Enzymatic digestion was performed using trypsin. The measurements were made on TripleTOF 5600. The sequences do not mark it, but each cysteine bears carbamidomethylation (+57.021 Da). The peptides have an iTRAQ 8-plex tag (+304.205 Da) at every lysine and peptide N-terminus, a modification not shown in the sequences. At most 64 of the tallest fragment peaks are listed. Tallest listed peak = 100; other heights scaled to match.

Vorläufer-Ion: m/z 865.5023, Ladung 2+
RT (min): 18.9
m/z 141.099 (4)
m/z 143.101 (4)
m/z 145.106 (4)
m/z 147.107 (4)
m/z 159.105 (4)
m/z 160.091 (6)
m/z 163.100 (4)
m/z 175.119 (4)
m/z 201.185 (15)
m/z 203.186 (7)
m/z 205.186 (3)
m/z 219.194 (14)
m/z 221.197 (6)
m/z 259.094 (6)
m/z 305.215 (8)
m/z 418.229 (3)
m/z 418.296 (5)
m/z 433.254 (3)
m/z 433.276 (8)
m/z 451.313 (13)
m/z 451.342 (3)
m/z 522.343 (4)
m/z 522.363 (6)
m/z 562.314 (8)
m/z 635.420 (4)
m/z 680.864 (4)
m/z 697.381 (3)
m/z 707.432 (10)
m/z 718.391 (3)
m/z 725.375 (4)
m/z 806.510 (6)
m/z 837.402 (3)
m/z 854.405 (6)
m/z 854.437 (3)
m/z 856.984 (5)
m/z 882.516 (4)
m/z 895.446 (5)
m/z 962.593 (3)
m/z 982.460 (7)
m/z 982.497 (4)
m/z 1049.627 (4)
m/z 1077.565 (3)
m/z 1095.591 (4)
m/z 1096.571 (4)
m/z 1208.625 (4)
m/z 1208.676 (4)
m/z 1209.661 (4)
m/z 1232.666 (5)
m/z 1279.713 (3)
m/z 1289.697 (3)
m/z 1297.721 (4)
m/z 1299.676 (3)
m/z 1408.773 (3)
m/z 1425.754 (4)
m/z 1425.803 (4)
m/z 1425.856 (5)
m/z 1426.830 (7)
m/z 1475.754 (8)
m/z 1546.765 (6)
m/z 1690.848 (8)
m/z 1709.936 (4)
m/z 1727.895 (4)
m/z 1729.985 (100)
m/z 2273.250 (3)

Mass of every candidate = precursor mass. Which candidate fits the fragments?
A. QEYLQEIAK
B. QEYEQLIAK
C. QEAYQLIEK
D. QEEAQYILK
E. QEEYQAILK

Answer: B, QEYEQLIAK. Matching b and y ions: 7 for A, 9 for B, 4 for C, 4 for D and 6 for E.

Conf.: almost certain, 99%
Peak annotations:
- 451.313: y1 +K
- 522.363: y2 +A
- 1297.721: y8
- 433.276: b1 +Q
- 562.314: b2 +E
- 725.375: b3 +Y
- 854.405: b4 +E
- 982.460: b5 +Q
- 1208.625: b7 +LI
- 1279.713: y8-H2O
- 837.402: b4-NH3
- 1077.565: b6-H2O
- 697.381: a3
- 856.984: precursor-NH3²⁺
- 1729.985: precursor